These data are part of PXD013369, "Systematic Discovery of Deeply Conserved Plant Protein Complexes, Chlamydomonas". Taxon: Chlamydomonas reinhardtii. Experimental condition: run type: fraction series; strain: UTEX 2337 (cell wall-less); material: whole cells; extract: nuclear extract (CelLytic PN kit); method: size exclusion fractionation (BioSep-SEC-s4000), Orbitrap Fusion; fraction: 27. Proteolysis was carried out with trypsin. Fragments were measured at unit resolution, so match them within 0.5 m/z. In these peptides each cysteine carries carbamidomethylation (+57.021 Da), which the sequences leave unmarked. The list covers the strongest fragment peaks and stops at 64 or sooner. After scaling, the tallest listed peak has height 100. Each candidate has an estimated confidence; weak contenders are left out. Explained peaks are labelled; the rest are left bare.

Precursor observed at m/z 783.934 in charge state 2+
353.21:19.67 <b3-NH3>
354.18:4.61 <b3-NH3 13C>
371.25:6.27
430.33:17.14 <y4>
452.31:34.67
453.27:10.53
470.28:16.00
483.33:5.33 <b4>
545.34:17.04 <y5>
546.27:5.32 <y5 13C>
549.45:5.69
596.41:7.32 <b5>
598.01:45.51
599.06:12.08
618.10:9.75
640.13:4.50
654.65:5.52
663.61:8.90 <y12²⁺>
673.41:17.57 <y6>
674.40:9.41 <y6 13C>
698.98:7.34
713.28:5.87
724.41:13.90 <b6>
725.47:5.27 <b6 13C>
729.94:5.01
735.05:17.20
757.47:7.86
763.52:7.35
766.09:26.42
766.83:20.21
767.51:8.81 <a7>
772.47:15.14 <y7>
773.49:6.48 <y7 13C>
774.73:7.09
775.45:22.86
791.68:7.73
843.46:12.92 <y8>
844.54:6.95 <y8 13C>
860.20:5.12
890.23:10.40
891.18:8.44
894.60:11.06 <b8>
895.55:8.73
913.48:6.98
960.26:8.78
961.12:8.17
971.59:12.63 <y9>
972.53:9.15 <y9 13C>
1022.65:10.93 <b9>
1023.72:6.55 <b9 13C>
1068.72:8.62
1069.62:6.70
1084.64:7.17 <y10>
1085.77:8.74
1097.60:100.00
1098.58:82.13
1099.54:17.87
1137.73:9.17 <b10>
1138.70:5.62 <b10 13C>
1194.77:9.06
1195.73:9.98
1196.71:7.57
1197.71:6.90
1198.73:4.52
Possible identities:
1) LQQLLQAVQDPTGR (prob. 99%)
Modified residues: none; Calculated monoisotopic mass: 1565.8526 Da; Share of listed intensity explained: 30%; Species: Chlamydomonas reinhardtii; Precursor neutral mass: 1565.853 Da